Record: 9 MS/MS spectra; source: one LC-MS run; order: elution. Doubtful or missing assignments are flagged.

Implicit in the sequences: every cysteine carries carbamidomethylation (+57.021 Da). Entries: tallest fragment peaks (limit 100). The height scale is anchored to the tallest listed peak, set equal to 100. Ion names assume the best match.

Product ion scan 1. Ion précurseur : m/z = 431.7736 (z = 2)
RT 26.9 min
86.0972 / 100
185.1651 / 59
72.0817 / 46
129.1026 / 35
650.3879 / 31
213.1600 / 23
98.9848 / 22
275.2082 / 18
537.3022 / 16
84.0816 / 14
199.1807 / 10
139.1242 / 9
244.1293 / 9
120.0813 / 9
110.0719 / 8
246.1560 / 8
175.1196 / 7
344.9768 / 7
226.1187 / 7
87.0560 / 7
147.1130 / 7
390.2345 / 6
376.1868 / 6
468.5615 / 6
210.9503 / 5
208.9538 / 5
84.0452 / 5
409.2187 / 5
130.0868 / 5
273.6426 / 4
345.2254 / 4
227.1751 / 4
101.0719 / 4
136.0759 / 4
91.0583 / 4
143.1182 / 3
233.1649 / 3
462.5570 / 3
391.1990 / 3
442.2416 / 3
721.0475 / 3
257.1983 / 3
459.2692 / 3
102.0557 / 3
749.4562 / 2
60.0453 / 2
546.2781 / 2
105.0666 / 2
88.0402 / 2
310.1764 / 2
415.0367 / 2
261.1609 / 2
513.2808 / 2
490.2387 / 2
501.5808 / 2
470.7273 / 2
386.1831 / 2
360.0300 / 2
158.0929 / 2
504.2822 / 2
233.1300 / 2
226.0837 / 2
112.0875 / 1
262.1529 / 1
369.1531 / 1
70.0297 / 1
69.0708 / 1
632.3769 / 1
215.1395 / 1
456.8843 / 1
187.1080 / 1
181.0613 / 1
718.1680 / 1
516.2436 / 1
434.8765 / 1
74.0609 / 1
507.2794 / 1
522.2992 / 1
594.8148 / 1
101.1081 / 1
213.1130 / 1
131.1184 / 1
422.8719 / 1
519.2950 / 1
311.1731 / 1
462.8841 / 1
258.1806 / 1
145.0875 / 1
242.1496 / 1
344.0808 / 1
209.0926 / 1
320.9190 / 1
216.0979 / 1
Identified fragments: 147.11 -> y1 +K, 275.21 -> y2 +K, 390.23 -> y3 +D, 537.30 -> y4 +F, 650.39 -> y5 +I, 749.46 -> y6 +V, 213.16 -> b2 +LV, 129.10 -> y1-H2O, 130.09 -> y1-NH3, 257.20 -> y2-H2O, 258.18 -> y2-NH3, 519.30 -> y4-H2O, 632.38 -> y5-H2O, 185.17 -> a2, 233.16 -> internal IF-CO, 244.13 -> internal DK, 261.16 -> internal IF, 376.19 -> internal IFD, 391.20 -> internal FDK, 504.28 -> internal IFDK, 72.08 -> V immonium, 84.08 -> K-NH3 immonium, 86.10 -> L/I immonium, 88.04 -> D immonium, 101.11 -> K immonium, 120.08 -> F immonium
Assignment: LVIFDKK (prob. 99%)
Matched intensity: 66%
Taxon: Candida albicans

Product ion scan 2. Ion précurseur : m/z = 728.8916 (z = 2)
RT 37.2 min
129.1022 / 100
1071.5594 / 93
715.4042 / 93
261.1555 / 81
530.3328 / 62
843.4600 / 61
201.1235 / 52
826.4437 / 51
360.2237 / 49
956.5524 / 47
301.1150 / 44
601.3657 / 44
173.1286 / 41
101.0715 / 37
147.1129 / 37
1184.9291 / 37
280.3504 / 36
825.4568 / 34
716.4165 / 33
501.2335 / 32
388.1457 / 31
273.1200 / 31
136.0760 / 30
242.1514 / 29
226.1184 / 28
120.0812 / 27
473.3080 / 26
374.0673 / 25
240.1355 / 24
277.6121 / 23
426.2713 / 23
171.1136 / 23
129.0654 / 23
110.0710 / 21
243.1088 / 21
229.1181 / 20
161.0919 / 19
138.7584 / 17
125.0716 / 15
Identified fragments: 147.11 -> y1 +K, 261.16 -> y2 +N, 360.22 -> y3 +V, 473.31 -> y4 +L, 530.33 -> y5 +G, 601.37 -> y6 +A, 715.40 -> y7 +N, 843.46 -> y8 +Q, 956.55 -> y9 +L, 201.12 -> b2 +IS, 501.23 -> b5 +GQD, 129.10 -> y1-H2O, 826.44 -> y8-NH3, 240.14 -> b3-H2O, 173.13 -> a2, 129.07 -> internal AG, 171.11 -> internal GL, 229.12 -> internal DL, 242.15 -> internal LQ, 243.11 -> internal QN, 273.12 -> internal SGQ, 301.12 -> internal GQD, 388.15 -> internal SGQD, 101.07 -> Q immonium
Assignment: ISGQDLQNAGLVNK (prob. 99%)
Matched intensity: 70%
Taxon: Candida albicans

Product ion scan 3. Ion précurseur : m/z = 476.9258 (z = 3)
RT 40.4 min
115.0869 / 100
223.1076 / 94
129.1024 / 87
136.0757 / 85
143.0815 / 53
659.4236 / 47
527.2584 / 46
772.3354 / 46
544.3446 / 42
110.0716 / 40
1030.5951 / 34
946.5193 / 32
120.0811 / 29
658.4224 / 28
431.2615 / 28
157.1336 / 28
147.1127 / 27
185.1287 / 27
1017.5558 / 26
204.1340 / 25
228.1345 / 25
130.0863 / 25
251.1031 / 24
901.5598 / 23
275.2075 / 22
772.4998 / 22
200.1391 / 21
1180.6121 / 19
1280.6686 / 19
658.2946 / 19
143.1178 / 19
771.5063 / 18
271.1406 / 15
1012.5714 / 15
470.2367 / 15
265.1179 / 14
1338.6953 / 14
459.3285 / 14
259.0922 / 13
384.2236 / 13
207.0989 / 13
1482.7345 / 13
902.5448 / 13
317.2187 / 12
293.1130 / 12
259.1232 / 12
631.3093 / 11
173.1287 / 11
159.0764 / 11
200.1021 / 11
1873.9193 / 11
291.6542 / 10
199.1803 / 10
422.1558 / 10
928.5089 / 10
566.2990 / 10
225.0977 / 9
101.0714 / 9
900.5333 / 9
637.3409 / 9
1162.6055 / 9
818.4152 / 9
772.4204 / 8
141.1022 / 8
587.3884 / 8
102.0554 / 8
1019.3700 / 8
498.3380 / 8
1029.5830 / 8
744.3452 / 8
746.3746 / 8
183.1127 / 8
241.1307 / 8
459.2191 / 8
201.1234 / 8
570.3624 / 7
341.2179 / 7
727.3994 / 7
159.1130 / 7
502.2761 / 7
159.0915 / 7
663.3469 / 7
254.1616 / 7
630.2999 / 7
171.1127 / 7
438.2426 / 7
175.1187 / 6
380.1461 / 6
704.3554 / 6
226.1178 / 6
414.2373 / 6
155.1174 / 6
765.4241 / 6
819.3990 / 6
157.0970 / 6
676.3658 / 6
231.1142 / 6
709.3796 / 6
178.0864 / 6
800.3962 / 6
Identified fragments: 147.11 -> y1 +K, 204.13 -> y2 +G, 317.22 -> y3 +I, 159.11 -> y3^2, 431.26 -> y4 +N, 544.34 -> y5 +I, 470.24 -> b4, 527.26 -> b5 +G, 658.29 -> b6 +M, 772.34 -> b7 +N, 129.10 -> y1-H2O, 130.09 -> y1-NH3, 414.24 -> y4-NH3, 241.13 -> b2-NH3, 630.30 -> a6, 744.35 -> a7
Assignment: TRPDGMNIINIGK (prob. 99%)
Matched intensity: 23%
Taxon: Candida albicans

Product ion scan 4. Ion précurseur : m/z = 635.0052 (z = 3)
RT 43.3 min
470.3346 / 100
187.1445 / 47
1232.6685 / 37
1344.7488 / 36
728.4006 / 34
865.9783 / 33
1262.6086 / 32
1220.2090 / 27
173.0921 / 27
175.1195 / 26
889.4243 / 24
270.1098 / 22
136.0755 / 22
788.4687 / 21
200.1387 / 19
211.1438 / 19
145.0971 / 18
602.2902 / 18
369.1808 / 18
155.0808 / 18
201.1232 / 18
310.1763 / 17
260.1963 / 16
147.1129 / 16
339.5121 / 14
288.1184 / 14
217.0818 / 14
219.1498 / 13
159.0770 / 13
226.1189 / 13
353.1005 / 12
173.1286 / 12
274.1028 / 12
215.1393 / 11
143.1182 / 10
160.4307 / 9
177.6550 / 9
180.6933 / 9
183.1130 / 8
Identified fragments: 147.11 -> y1 +K, 260.20 -> y2 +I, 187.14 -> y3^2 +L, 470.33 -> y4 +P, 1344.75 -> y12, 173.09 -> b2 +AT, 288.12 -> b3 +D, 155.08 -> b2-H2O, 270.11 -> b3-H2O, 145.10 -> a2, 159.08 -> internal AS, 173.13 -> internal SI-CO, 183.11 -> internal SI-H2O, 201.12 -> internal SI, 211.14 -> internal PL, 215.14 -> internal LT, 217.08 -> internal TD, 274.10 -> internal DAS
Assignment: ATDASILTSDKSQDPLIK (prob. 90%)
Matched intensity: 50%
Taxon: Candida albicans

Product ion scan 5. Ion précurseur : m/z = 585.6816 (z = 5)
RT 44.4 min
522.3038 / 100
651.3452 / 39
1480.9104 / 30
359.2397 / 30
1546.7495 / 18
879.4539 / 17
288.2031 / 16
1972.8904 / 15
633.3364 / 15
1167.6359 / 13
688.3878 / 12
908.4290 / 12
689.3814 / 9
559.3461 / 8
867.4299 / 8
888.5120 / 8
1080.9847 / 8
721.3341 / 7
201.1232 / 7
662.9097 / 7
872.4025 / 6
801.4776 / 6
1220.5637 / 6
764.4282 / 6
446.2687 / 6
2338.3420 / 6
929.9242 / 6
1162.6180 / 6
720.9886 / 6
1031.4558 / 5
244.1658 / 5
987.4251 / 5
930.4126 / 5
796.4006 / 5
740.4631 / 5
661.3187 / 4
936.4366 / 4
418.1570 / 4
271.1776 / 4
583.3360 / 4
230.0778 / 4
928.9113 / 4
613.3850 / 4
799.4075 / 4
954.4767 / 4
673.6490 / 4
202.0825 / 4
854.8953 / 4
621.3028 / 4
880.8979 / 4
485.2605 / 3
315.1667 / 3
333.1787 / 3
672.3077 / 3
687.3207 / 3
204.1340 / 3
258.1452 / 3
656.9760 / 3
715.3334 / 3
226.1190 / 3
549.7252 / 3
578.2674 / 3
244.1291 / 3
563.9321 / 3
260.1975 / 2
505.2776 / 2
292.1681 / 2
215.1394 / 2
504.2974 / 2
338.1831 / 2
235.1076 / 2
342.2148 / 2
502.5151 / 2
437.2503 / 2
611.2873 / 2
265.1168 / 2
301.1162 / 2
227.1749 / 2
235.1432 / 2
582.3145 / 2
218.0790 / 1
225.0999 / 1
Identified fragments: 288.20 -> y2 +LR, 359.24 -> y3 +A, 522.30 -> y4 +Y, 651.35 -> y5 +E, 764.43 -> y6 +L, 879.45 -> y7 +D, 418.16 -> b4, 880.90 -> b15^2, 1080.98 -> b19^2, 720.99 -> b19^3, 271.18 -> y2-NH3, 342.21 -> y3-NH3, 505.28 -> y4-NH3, 633.34 -> y5-H2O, 202.08 -> internal SN, 230.08 -> internal ND, 235.11 -> internal YA, 244.13 -> internal KD, 258.15 -> internal KE, 301.12 -> internal NDA, 315.17 -> internal KDA
Assignment: TSNDAENKEQKEEEKDAVDLEYALR (prob. 90%)
Matched intensity: 46%
Taxon: Candida albicans

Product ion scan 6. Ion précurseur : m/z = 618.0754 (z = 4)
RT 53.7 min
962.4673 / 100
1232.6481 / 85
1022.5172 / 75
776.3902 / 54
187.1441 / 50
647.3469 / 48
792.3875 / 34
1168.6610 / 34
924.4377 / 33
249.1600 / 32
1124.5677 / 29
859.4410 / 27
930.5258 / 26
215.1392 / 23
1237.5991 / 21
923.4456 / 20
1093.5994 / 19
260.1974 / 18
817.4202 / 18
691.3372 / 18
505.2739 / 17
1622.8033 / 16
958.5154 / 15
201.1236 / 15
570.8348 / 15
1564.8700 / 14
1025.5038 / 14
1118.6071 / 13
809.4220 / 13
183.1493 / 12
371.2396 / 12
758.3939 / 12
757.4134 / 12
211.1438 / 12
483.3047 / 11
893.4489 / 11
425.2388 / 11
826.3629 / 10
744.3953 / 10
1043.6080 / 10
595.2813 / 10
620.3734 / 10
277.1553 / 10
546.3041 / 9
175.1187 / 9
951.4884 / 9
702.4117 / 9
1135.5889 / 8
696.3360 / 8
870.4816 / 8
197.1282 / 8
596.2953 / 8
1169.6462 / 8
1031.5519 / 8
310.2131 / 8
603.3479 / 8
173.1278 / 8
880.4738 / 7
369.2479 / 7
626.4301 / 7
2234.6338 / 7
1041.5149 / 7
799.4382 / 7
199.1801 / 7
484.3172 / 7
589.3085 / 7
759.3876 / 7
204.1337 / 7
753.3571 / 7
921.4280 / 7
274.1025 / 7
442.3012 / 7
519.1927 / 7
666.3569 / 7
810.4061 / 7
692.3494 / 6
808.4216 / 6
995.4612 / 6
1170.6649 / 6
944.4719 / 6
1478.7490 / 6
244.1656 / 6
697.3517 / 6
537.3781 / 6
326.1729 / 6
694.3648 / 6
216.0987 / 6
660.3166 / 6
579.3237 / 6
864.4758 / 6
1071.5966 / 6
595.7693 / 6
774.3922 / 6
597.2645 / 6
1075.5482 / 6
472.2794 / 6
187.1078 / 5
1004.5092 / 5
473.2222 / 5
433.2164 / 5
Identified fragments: 694.36 -> y5, 808.42 -> y6 +N, 923.45 -> y7 +D, 1022.52 -> y8 +V, 1135.59 -> y9 +L, 1232.65 -> y10 +P, 666.36 -> y11^2 +V, 774.39 -> y13^2 +TD, 880.47 -> y15^2 +VL, 215.14 -> b2 +IT, 809.42 -> b7, 433.22 -> y3-NH3, 483.30 -> y4-CH4SO, 859.44 -> y7-CH4SO, 958.52 -> y8-CH4SO, 1004.51 -> y8-H2O, 1071.60 -> y9-CH4SO, 197.13 -> b2-H2O, 692.35 -> b6-H2O, 792.39 -> b7-NH3, 1075.55 -> b19-NH3^2, 187.14 -> a2, 310.21 -> internal VPL, 425.24 -> internal DVPL
Assignment: ITTEQHVLTDVPLVDNFPM(ox)RK (prob. 99%)
Matched intensity: 31%
Taxon: Candida albicans

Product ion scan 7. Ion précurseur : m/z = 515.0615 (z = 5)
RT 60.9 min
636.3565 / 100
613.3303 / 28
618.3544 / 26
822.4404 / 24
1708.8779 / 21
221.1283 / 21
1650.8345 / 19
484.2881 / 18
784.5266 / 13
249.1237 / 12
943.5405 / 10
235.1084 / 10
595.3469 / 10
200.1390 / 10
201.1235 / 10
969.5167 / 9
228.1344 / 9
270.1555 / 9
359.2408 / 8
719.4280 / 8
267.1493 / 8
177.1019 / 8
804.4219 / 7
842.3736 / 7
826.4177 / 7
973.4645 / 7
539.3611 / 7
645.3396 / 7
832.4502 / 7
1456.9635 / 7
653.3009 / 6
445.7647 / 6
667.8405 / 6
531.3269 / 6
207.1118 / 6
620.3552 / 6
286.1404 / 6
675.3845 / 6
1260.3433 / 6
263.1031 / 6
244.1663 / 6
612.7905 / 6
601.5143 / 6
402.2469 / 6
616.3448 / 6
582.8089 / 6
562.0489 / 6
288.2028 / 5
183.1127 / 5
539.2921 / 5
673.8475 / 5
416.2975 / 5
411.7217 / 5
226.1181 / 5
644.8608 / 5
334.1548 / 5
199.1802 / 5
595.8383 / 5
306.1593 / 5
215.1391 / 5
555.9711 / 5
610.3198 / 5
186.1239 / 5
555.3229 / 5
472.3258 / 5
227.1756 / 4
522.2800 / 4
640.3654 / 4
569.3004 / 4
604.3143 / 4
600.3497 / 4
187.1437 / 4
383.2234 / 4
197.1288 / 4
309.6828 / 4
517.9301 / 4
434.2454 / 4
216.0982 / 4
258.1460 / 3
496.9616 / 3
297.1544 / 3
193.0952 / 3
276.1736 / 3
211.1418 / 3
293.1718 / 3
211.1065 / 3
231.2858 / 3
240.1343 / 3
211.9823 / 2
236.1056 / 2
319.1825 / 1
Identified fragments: 402.25 -> y3 +VQR, 270.16 -> y4^2 +H, 636.36 -> y5 +P, 822.44 -> y6 +W, 411.72 -> y6^2, 969.52 -> y7 +F, 826.42 -> y13^2, 200.14 -> b2 +AK, 522.28 -> y4-NH3, 183.11 -> b2-NH3, 297.15 -> b3-H2O
Assignment: AKDFESNKYASLTFFWPHVQR (prob. 90%)
Matched intensity: 25%
Taxon: Candida albicans

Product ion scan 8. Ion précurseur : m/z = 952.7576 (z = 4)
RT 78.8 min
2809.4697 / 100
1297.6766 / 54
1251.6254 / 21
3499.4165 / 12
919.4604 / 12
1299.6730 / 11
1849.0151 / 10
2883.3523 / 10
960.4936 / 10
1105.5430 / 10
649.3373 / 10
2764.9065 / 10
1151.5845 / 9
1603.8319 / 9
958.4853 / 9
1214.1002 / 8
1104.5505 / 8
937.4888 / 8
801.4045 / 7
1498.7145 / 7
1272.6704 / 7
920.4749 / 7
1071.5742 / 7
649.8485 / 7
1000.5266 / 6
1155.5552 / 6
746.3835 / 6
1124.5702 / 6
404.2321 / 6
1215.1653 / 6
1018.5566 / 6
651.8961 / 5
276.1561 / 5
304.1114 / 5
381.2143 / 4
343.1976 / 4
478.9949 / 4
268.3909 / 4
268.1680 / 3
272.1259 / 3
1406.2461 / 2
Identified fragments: 276.16 -> y2 +EK, 958.49 -> y7, 1071.57 -> y8 +L, 1297.68 -> y10 +PE, 649.34 -> y10^2, 2809.47 -> y24, 801.40 -> b8, 268.17 -> internal VPA, 272.13 -> internal GVD, 343.20 -> internal LTQ
Assignment: LLSSEGVDVVPAVNQIEAHPLLTQPELYDYLKEK (prob. 60%) or none of these (prob. 40%)

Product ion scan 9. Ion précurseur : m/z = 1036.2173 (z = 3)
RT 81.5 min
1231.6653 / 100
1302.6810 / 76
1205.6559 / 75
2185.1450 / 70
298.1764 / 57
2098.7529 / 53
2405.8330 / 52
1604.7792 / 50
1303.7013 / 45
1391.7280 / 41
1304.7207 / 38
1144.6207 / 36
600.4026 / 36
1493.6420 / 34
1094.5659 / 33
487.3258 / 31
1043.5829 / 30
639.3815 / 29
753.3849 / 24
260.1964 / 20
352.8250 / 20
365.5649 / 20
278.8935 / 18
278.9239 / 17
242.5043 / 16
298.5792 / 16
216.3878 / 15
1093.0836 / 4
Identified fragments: 260.20 -> y2 +LK, 487.33 -> y4 +NI, 600.40 -> y5 +L, 1144.62 -> y10, 1231.67 -> y11 +S, 1302.68 -> y12 +A, 298.18 -> b3 +LPS, 639.38 -> b6 +ILD, 1205.66 -> b10
Assignment: LPSILDKFQYPLSNTSASSDDQVLNILK (prob. 90%)
Matched intensity: 44%
Taxon: Candida albicans

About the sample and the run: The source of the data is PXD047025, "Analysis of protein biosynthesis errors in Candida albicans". This one is from Candida albicans. Glass-bead lysis, then 12% SDS-PAGE with 8 gel fractions per lane and in-gel tryptic digestion. C18 nanoLC with a 92 min gradient on a Q Exactive, DDA top-10 HCD. Reinjections used exclusion lists of the most abundant peptides. The sample: strain: T0; genotype: wild type; material: cells; medium: YPD; time: exponential phase (OD 1.0-1.5). Proteolytic enzyme: trypsin. Instrument | Q Exactive.